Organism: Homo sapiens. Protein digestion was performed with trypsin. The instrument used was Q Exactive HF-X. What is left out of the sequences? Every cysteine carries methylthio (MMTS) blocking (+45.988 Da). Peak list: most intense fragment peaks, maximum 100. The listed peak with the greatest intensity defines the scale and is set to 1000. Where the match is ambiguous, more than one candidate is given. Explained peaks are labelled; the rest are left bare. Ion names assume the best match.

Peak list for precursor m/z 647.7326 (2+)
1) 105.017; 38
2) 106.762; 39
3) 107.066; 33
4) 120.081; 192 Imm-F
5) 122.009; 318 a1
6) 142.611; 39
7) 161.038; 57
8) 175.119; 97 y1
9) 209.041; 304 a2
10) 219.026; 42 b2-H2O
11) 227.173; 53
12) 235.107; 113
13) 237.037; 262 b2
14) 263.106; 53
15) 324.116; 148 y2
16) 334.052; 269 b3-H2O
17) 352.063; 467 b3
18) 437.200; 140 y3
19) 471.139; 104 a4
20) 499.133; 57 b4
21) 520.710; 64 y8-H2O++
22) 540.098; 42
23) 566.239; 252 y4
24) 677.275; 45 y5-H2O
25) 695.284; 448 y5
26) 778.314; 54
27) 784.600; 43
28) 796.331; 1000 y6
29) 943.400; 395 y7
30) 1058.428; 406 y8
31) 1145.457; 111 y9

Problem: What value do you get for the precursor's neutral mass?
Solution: The neutral mass is 1293.451 Da, from (m/z − 1.00728) × 2.

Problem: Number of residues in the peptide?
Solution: Residue count: 10.

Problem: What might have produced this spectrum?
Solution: CSDFTEEICR
Estimated probability: 0.99

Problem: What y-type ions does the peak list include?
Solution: y1, y2, y3, y4, y5, y6, y7, y8 and y9.

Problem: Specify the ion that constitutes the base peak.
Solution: The peak at m/z 796.331 is assigned to y6, which represents the last 6 residues (TEEICR), charge 1+.

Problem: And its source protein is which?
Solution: Isocitrate dehydrogenase [NAD] subunit alpha, mitochondrial (IDH3A, P50213), residues 351 to 360.